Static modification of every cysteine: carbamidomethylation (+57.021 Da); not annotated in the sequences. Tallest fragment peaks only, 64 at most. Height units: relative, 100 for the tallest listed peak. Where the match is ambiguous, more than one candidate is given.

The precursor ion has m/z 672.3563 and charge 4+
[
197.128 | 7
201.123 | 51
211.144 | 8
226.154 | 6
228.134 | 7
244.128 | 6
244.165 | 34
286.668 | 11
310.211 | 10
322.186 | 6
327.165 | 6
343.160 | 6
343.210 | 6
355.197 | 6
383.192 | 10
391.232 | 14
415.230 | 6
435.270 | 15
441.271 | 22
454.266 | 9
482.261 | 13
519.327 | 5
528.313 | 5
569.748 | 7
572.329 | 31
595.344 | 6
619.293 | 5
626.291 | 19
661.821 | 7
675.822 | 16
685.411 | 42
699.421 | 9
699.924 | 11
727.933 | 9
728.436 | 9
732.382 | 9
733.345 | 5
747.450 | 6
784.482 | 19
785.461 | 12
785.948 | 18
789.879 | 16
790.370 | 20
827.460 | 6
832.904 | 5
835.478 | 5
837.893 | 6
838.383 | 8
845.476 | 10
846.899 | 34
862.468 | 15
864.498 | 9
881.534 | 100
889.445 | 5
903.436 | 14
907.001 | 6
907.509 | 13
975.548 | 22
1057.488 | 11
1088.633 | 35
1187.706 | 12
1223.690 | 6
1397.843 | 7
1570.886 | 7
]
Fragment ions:
  322.19 y2
  435.27 y3
  572.33 y4
  286.67 y4²⁺
  685.41 y5
  343.21 y5²⁺
  784.48 y6
  881.53 y7
  441.27 y7²⁺
  1223.69 y10
  201.12 b2
  1057.49 b10
  626.29 b12²⁺
  675.82 b13²⁺
  789.88 b15²⁺
  846.90 b16²⁺
  903.44 b17²⁺
  837.89 b16-H2O²⁺
  838.38 b16-NH3²⁺
  197.13 int PV
  211.14 int LP
  228.13 int NL
  310.21 int LPV
  343.16 int LDN
Peptide: LSQDDDRGLGHGVLDNLPVLHIFR
ID confidence: 0.99
PTMs: none
Calculated mass: 2685.3987 Da
Precursor error: -1.0 ppm
Matched intensity: 53%
Cleavages seen: 13 of 23
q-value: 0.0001
Neutral mass: 2685.396 Da
Residues whose order the peaks leave open: L1-S2, Q3-G10, H11-G12, F23-R24

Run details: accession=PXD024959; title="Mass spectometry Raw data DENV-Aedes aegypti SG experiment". Species in the dataset: Aedes aegypti and Dengue virus. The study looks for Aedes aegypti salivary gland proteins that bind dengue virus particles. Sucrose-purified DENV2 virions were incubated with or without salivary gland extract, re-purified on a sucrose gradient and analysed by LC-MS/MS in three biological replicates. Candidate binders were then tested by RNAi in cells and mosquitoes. DENV2 virions grown in C6/36 cells, sucrose-gradient purified, incubated 1 h at 30 °C with or without salivary gland extract, re-purified, heat inactivated, precipitated, trypsin digested; LC-MS/MS on Orbitrap; Mascot/Scaffold search. Enzymatic digestion was performed using trypsin.